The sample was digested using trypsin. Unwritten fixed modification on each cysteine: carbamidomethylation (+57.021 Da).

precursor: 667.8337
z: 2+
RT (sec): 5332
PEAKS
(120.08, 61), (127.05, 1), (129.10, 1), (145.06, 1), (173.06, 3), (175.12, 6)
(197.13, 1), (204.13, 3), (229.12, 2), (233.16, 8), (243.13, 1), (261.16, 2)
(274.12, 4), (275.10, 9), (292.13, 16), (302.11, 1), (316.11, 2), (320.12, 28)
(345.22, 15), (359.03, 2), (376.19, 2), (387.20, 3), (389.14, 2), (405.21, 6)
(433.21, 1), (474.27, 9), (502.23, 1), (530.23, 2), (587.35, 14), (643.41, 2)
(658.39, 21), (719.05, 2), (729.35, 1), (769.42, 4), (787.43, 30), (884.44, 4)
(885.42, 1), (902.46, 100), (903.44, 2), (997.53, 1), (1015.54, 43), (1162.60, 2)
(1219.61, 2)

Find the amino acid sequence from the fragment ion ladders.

The precursor at m/z 667.8337 with charge 2+ has a neutral mass of 1333.653 Da.

y series, C-terminal end first, starting from the mass of water plus a proton (19.018):
y1 175.12: +156.10 = R
y3 345.22: +170.10 = a gap (could be A + V, or G + L/I, in either order)
y4 474.27: +129.05 = E
y5 587.35: +113.08 = L/I
y6 658.39: +71.04 = A
y7 787.43: +129.04 = E
y8 902.46: +115.03 = D
y9 1015.54: +113.08 = L/I
y10 1162.60: +147.06 = F
End of the y ladder to MH+: 172.06 = a gap (could be D + G, in either order)

b series, N-terminal end first, starting from the mass of a proton (1.007):
b2 173.06: +172.05 = a gap (could be D + G, in either order)
b3 320.12: +147.06 = F
b4 433.21: +113.09 = L/I

Partial sequence: {172.05}FLDEALE{170.10}R. L is written for L/I.

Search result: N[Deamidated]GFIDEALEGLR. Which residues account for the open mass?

N[Deamidated]G weighs 172.048, for the gap of 172.05.
GL weighs 170.106, for the gap of 170.10.
The peptide's calculated mass is 1333.651 Da.

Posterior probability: 0.98
Peak identities:
- y1, 175.12
- y3, 345.22
- y4, 474.27
- y5, 587.35
- y6, 658.39
- y7, 787.43
- y8, 902.46
- y9, 1015.54
- y10, 1162.60
- b2, 173.06
- b3, 320.12
- b4, 433.21
- y7-H2O, 769.42
- y8-H2O, 884.44
- y8-NH3, 885.42
- y9-H2O, 997.53
- b3-H2O, 302.11
- b5-H2O, 530.23
- a2, 145.06
- a3, 292.13
- a4, 405.21
- int(ID), 229.12
- int(FI-CO), 233.16
- int(LE), 243.13
- int(FI), 261.16
- int(DEA), 316.11
- int(FID), 376.19
- imm. F, 120.08